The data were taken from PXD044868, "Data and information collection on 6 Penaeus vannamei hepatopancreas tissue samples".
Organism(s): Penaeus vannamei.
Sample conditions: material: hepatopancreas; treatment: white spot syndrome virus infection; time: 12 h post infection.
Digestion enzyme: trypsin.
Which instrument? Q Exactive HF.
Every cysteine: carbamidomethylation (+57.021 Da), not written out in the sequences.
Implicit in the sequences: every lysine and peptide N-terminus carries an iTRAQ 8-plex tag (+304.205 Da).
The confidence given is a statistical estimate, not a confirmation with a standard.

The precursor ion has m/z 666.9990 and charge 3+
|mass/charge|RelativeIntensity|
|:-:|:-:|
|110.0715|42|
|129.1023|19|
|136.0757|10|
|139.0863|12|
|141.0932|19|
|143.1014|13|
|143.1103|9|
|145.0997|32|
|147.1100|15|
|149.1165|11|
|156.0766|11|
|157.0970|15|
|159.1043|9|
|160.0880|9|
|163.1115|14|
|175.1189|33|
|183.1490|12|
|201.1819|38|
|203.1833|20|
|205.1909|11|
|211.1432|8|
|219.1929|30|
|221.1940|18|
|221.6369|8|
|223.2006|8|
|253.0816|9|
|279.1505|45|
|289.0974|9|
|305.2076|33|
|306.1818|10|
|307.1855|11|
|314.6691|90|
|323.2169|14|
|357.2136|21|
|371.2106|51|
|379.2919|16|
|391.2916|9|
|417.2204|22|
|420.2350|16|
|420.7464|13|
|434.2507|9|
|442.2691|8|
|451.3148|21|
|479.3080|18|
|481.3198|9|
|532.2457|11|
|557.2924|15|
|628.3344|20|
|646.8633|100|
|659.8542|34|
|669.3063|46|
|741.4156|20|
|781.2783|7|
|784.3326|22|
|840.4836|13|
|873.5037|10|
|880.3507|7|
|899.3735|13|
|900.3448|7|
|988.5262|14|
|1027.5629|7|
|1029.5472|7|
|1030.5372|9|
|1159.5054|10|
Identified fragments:
* 110.0715 = immonium H
* 175.1189 = y1
* 221.6369 = b1^2+
* 279.1505 = b2^2+
* 314.6691 = b3^2+
* 371.2106 = b4^2+
* 417.2204 = y3
* 420.7464 = b5^2+
* 442.2691 = b1
* 532.2457 = y4
* 557.2924 = b2
* 628.3344 = b3
* 669.3063 = y5
* 741.4156 = b4
* 784.3326 = y6
* 840.4836 = b5
* 899.3735 = y7
* 1159.5054 = y9
Rank 1: HDALVFIDN(deam)HDNQR
Confidence: 99%
Monoisotopic mass: 1997.9862 Da | Intensity explained: 39% | Bonds covered: 11 of 13 | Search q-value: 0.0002